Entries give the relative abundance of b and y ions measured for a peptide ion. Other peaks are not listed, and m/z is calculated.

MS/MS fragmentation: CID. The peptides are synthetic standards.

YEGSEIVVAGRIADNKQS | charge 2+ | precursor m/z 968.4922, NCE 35
293.113:179 b2;350.135:287 b3;362.203:236 y3;
437.167:102 b4;476.246:1576 y4;530.281:305 y10 2+;
566.209:258 b5;579.815:105 y11 2+;581.299:83 b11 2+;
591.273:616 y5;629.349:136 y12 2+;662.310:632 y6;
673.359:103 b13 2+;679.293:482 b6;685.891:199 y13 2+;
750.412:546 y14 2+;775.394:360 y7;778.362:739 b7;
787.894:158 b15 2+;793.928:192 y15 2+;822.439:2739 y16 2+;
851.942:593 b16 2+;877.430:651 b8;886.961:166 y17 2+;
915.971:10000 b17 2+;931.496:518 y8;948.467:345 b9;
988.517:3174 y9;1005.489:54 b10;1059.554:4851 y10;
1158.623:4348 y11;1161.590:1409 b11;1257.691:2866 y12;
1274.674:1421 b12;1345.711:2091 b13;1370.775:837 y13;
1460.738:4946 b14;1499.818:139 y14;1574.781:770 b15;
1586.850:25 y15;1643.871:98 y16;1702.876:660 b16

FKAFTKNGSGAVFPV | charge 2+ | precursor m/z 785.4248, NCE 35
276.171:708 b2;347.208:248 b3;362.207:2136 y3;
419.235:84 b7 2+;461.276:144 y4;488.267:327 y10 2+;
491.261:86 b9 2+;494.276:690 b4;532.313:136 y5;
555.291:383 b11 2+;589.334:413 y6;595.324:811 b5;
604.825:1641 b12 2+;612.325:516 y12 2+;647.843:219 y13 2+;
676.366:322 y7;678.359:10000 b13 2+;723.419:984 b6;
726.885:4246 b14 2+;733.388:892 y8;837.462:246 b7;
847.431:271 y9;894.483:303 b8;975.526:299 y10;
981.515:371 b9;1038.537:211 b10;1076.573:870 y11;
1109.574:854 b11;1208.642:4519 b12;1223.642:829 y12;
1294.679:909 y13;1355.711:7354 b13

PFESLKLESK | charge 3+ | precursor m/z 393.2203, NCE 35
147.113:365 y1;182.097:11 y3 2+;234.145:3677 y2;
238.639:235 y4 2+;245.128:850 b2;302.687:328 y5 2+;
351.695:110 b6 2+;359.229:158 y6 2+;363.187:460 y3;
374.171:981 b3;402.745:518 y7 2+;408.237:286 b7 2+;
461.203:551 b4;467.266:2188 y8 2+;472.758:10000 b8 2+;
476.271:1868 y4;516.274:750 b9 2+;540.800:4001 y9 2+;
574.287:898 b5;604.366:391 y5;702.382:334 b6;
717.451:97 y6;804.483:220 y7;815.466:39 b7;
933.525:16 y8;944.509:24 b8

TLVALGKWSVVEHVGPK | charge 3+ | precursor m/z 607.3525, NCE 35
215.139:872 b2;244.166:64 y2;269.161:169 y5 2+;
301.187:336 y3;314.207:424 b3;333.682:43 y6 2+;
342.226:56 b7 2+;383.216:559 y7 2+;385.245:238 b4;
400.255:252 y4;432.751:189 y8 2+;435.266:41 b8 2+;
476.267:153 y9 2+;478.782:129 b9 2+;498.329:299 b5;
528.316:99 b10 2+;537.314:586 y5;555.350:115 b6;
569.306:257 y10 2+;577.850:67 b11 2+;633.354:163 y11 2+;
642.372:27 b12 2+;661.864:1294 y12 2+;666.357:1117 y6;
683.445:43 b7;710.901:371 b13 2+;718.406:2081 y13 2+;
753.925:4863 y14 2+;760.435:389 b14 2+;765.425:1152 y7;
788.946:213 b15 2+;803.459:10000 y15 2+;837.472:86 b16 2+;
860.001:102 y16 2+;864.494:228 y8;869.524:110 b8;
951.526:231 y9;956.556:289 b9;1055.625:303 b10;
1137.605:137 y10;1154.693:46 b11;1265.700:4 y11;
1283.736:42 b12;1322.722:4 y12

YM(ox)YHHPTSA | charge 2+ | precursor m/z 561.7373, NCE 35
177.087:458 y2;256.627:97 y5 2+;278.135:309 y3;
311.106:2084 b2;325.156:74 y6 2+;374.647:167 b5 2+;
375.187:6763 y4;406.688:235 y7 2+;423.174:327 b6 2+;
473.697:7739 b7 2+;474.169:7739 b3;480.206:1309 y8 2+;
512.246:4026 y5;517.213:6792 b8 2+;611.228:2365 b4;
649.305:1897 y6;748.287:10000 b5;812.369:7202 y7;
845.340:302 b6;946.388:1246 b7

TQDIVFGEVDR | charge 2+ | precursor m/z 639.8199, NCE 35
230.114:1825 b2;288.143:253 y5 2+;290.146:522 y2;
345.140:3452 b3;389.214:1263 y3;411.211:408 y7 2+;
458.225:3513 b4;518.257:1043 y4;525.267:129 y9 2+;
557.293:3354 b5;575.278:7085 y5;589.296:480 y10 2+;
704.361:2002 b6;722.347:10000 y6;761.383:345 b7;
821.415:8945 y7;890.425:638 b8;934.499:2026 y8;
989.494:453 b9;1049.526:5957 y9;1104.521:537 b10;
1177.585:14 y10

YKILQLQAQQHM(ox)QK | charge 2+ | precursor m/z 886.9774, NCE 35
275.171:617 y2;292.166:1181 b2;405.250:2764 b3;
422.207:2935 y3;443.714:65 y7 2+;444.271:77 b7 2+;
518.334:3081 b4;559.266:3857 y4;564.285:407 y9 2+;
628.314:1339 y10 2+;646.392:2781 b5;676.378:1242 b11 2+;
684.856:4944 y11 2+;687.324:2112 y5;741.398:10000 y12 2+;
749.895:1755 b12 2+;759.476:6729 b6;805.446:2478 y13 2+;
813.925:3855 b13 2+;815.383:4741 y6;887.535:9 b7;
958.572:3682 b8;1014.479:5112 y8;1086.631:3535 b9;
1127.563:7534 y9;1214.689:3975 b10;1255.621:3596 y10;
1351.748:4187 b11;1368.705:3347 y11;1481.789:745 y12;
1498.783:1154 b12;1609.884:43 y13;1626.842:30 b13

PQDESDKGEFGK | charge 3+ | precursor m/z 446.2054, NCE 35
147.113:319 y1;176.105:11 y3 2+;204.134:311 y2;
226.119:3130 b2;240.626:14 y4 2+;269.137:68 y5 2+;
333.184:4001 y6 2+;341.146:3982 b3;351.203:3318 y3;
429.185:540 b8 2+;434.214:7686 y8 2+;470.188:2155 b4;
480.245:726 y4;493.707:1212 b9 2+;498.735:5381 y9 2+;
537.267:6641 y5;556.249:10000 y10 2+;557.220:2275 b5;
567.241:634 b10 2+;595.752:1514 b11 2+;620.278:3743 y11 2+;
665.362:644 y6;672.247:3267 b6;780.389:180 y7;
800.342:235 b7;857.364:111 b8;867.421:285 y8;
986.406:107 b9;996.463:43 y9;1111.490:15 y10

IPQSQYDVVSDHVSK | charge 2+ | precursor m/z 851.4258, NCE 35
333.213:315 y3;339.203:218 b3;470.272:1895 y4;
493.251:61 y9 2+;554.293:1121 b5;574.783:367 y10 2+;
585.299:1154 y5;638.812:228 y11 2+;672.331:3564 y6;
682.328:762 y12 2+;685.323:1478 b12 2+;717.357:689 b6;
734.857:1237 b13 2+;746.357:1233 y13 2+;771.400:2966 y7;
794.884:10000 y14 2+;832.384:2422 b7;870.468:3096 y8;
931.452:1909 b8;985.495:2576 y9;1030.520:1313 b9;
1117.552:535 b10;1148.558:2712 y10;1232.579:2407 b11;
1276.617:768 y11;1363.649:2759 y12;1369.638:330 b12;
1468.707:923 b13;1491.707:572 y13;1555.739:57 b14

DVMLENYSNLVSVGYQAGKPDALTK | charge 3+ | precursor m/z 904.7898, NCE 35
346.143:1122 b3;361.245:17 y3;415.243:79 y8 2+;
432.282:273 y4;450.761:143 y9 2+;459.227:1161 b4;
547.309:91 y5;588.270:1047 b5;596.322:457 y11 2+;
624.833:1521 y12 2+;644.361:698 y6;674.367:539 y13 2+;
702.313:586 b6;717.883:2764 y14 2+;767.417:1287 y15 2+;
772.456:650 y7;829.478:832 y8;865.376:1747 b7;
880.981:2405 y17 2+;924.497:10000 y18 2+;952.408:317 b8;
1006.028:5400 y19 2+;1028.573:109 y10;1035.004:104 b19 2+;
1066.451:75 b9;1083.530:34 b20 2+;1141.044:109 b21 2+;
1176.562:880 b22 2+;1179.535:414 b10;1191.637:189 y11;
1233.104:336 b23 2+;1248.658:107 y12;1278.604:586 b11;
1283.628:164 b24 2+;1299.168:46 y24 2+;1347.727:82 y13;
1365.635:24 b12;1434.759:107 y14;1464.704:39 b13;
1521.725:127 b14;1533.827:13 y15;1812.847:54 b16

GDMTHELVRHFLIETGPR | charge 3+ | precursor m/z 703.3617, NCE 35
215.624:12 y4 2+;272.172:423 y2;280.145:115 y5 2+;
304.096:339 b3;329.193:614 y3;336.126:88 b6 2+;
393.229:138 y7 2+;405.144:381 b4;430.241:3057 y4;
442.203:293 b8 2+;520.253:1710 b9 2+;535.293:1068 y9 2+;
542.203:821 b5;559.283:2230 y5;588.783:3391 b10 2+;
613.344:3254 y10 2+;662.317:5684 b11 2+;662.878:5684 y11 2+;
671.245:2659 b6;672.367:5200 y6;718.859:1830 b12 2+;
719.420:6099 y12 2+;775.401:2278 b13 2+;783.941:10000 y13 2+;
784.329:10000 b7;785.452:6821 y7;839.922:3438 b14 2+;
852.471:7617 y14 2+;883.398:1200 b8;890.446:1094 b15 2+;
902.995:3579 y15 2+;932.520:1946 y8;967.483:307 b17 2+;
968.515:963 y16 2+;1039.499:520 b9;1069.579:1194 y9;
1176.558:253 b10;1323.626:50 b11